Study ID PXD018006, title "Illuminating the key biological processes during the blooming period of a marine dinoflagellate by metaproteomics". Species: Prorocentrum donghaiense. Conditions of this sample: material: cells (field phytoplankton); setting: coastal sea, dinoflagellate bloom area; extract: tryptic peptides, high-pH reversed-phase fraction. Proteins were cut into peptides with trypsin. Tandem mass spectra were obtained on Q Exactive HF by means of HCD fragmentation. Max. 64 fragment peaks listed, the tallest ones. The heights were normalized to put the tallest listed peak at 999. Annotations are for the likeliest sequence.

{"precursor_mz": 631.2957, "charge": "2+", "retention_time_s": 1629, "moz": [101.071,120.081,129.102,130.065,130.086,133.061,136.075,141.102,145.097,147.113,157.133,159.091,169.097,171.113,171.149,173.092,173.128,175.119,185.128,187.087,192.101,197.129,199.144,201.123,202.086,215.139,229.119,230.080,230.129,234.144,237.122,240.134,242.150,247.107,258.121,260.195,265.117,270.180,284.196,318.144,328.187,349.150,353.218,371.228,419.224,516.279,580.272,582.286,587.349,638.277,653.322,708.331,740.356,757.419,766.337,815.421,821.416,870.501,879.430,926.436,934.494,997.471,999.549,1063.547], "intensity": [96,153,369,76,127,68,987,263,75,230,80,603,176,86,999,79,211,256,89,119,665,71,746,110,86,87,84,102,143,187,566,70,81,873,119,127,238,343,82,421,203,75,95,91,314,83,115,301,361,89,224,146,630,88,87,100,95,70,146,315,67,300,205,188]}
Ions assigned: 101.071 immonium Q | 129.102 y1-H2O | 130.086 y1-NH3 | 136.075 immonium Y | 145.097 internal-TA-CO | 147.113 y1 | 159.091 immonium W | 173.092 internal-TA | 230.129 internal-AW-CO | 234.144 y2 | 237.122 a2 | 247.107 b2-H2O | 258.121 internal-AW | 265.117 b2 | 318.144 b3-H2O | 349.150 internal-YGQ | 419.224 y4 | 582.286 y5 | 653.322 y6 | 740.356 y7 | 926.436 y8 | 997.471 y9
Candidates:
  YTAWSAYGQSK | 0.99
Molecular formula: C58H80N14O18
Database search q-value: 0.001